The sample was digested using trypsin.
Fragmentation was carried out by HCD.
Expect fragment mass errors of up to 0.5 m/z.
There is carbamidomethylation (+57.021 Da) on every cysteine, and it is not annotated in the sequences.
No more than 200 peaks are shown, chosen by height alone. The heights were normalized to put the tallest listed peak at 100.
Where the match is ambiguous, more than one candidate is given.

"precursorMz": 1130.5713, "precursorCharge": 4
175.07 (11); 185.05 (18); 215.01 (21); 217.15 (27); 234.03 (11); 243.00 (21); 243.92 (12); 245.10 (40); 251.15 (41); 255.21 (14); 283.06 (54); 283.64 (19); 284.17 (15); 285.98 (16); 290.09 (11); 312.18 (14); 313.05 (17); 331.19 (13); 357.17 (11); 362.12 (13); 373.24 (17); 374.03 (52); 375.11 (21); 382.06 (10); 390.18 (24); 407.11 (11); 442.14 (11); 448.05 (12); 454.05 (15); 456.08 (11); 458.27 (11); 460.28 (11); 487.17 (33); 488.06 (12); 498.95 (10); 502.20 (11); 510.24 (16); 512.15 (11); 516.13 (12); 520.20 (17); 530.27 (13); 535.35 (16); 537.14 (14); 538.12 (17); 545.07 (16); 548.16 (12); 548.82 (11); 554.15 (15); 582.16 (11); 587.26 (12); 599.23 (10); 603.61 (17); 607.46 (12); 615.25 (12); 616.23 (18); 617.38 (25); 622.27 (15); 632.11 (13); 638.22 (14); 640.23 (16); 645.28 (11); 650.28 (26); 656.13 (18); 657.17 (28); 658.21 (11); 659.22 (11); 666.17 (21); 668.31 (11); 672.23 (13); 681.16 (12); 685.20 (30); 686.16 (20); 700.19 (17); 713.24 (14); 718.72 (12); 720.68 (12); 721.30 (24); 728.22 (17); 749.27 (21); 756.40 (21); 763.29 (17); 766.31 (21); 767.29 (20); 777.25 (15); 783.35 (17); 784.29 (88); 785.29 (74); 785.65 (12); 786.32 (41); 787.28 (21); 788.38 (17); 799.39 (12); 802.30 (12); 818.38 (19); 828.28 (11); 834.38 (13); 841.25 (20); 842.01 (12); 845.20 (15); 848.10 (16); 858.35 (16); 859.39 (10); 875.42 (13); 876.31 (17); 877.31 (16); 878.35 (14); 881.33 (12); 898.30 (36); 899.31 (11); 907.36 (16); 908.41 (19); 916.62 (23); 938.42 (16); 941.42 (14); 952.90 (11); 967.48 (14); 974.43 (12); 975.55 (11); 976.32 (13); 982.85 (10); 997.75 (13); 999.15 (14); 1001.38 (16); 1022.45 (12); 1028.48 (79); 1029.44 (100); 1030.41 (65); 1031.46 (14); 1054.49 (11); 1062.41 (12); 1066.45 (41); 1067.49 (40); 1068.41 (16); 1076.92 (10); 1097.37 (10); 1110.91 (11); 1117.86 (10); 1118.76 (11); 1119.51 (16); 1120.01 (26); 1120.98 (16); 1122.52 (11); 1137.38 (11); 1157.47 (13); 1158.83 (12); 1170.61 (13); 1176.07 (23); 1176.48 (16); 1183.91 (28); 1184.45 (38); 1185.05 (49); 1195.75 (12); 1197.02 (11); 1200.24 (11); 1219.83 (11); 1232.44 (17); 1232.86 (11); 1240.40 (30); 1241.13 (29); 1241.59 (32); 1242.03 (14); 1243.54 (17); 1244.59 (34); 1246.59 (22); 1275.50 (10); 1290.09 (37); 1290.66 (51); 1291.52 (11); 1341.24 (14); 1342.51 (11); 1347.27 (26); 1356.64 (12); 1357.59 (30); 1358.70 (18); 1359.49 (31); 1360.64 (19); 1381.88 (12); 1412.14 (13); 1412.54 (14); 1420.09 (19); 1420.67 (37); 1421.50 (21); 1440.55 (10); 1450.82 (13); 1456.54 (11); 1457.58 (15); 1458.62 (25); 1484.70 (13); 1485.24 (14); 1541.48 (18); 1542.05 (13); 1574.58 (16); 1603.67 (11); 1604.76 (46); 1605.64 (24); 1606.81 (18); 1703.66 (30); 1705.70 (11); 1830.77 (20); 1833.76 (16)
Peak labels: 175.07: y1 +R | 312.18: y2 +H | 530.27: y4 +FA | 818.38: y6 +CQ | 1028.48: y8 +PI | 1243.54: y10 +SK | 1604.76: y13 +FVN(+0.98) | 1184.45: y19^2 | 1240.40: y20^2 +L | 1290.09: y21^2 +V | 898.30: y22^3 +L | 1420.67: y23^2 +F | 251.15: b2 +LH | 784.29: b7 | 881.33: b8 +P | 938.42: b9 +G | 1066.45: b10 +Q | 520.20: b5-H2O | 1605.64: y13 iso1
Call: LHTDAFVPGQPFELQFLVLENEYQVFVN(+0.98)SKPICQFAHR (0.85)
Chemical formula: C210H308N52O58S
Monoisotopic mass: 4518.2471 Da
Error: +2.0 ppm
Explained intensity: 16%
Measured neutral mass: 4518.256 Da